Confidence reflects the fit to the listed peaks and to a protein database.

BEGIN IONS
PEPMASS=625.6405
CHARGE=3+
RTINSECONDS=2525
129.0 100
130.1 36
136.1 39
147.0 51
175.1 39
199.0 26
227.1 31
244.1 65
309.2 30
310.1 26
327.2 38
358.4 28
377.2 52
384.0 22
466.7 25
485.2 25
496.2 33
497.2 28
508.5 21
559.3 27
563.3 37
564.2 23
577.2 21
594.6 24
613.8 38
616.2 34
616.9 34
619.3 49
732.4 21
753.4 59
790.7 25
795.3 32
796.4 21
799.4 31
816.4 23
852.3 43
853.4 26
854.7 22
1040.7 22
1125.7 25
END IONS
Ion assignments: y1-H2O at 129.0 | imm Y at 136.1 | y1 at 147.0 | b2-NH3 at 199.0 | y7++ at 377.2 | y11++ at 563.3 | y6 at 616.2 | y7 at 753.4 | b15-H2O++ at 799.4 | y8 at 852.3 | y8 iso1 at 853.4 | y11 at 1125.7
Sequence: QSQDYQAAMVHDGLAIK
Match probability: 90%
Calculated monoisotopic mass: 1873.8992 Da
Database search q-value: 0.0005
Order not fixed by the main ion series: Q1-Q6, A7-M9, D12-I16

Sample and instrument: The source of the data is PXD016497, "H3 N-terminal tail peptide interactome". Origin (species): Xenopus laevis. enzyme=trypsin. Instrument: Orbitrap Fusion, HCD. Fragment m/z values are accurate only to about 0.5.